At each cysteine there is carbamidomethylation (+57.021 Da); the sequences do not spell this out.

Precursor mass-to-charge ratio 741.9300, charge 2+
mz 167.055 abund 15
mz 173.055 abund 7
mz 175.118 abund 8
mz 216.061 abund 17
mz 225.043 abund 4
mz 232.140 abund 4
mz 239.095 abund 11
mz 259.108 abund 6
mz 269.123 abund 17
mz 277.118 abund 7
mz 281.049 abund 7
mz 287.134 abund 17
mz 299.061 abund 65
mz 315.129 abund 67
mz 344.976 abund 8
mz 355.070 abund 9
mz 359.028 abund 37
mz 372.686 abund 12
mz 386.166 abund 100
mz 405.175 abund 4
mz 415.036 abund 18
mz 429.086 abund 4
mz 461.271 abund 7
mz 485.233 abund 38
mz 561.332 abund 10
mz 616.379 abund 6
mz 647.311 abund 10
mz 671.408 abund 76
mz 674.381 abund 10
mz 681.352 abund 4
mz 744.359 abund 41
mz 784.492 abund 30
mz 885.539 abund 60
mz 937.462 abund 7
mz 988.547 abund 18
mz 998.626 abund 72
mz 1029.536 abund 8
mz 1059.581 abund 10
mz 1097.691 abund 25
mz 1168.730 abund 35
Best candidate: (+43.01)-DGVAVITLPLGGSIK - 0.99
Calculated monoisotopic mass: 1481.8453 Da
Observed mass: 1481.845 Da
Stretches of unproven order: D1-G2, P9-L10, G11-K15
Fragment assignments: b4+ at 386.166; y7+ at 671.408; y10+ at 998.626; b3+ at 315.129; y9+ at 885.539; b5+ at 485.233; y12+ at 1168.730; y8+ at 784.492; y11+ at 1097.691; a3+ at 287.134; b2+ at 216.061; y5+ at 461.271; b7-H2O+ at 681.352

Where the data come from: Material from Homo sapiens was analysed. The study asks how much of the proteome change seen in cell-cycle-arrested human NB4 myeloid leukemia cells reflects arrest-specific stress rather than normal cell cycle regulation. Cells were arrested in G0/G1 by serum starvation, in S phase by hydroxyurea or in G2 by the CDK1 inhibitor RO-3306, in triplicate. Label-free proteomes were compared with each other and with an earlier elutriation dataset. The sample: strain: NB4; material: cells; medium: RPMI-1640; method: label-free nanoLC-MS/MS, Q Exactive, Top10 HCD. Cleavage enzyme: trypsin. Note that fragmentation was by HCD.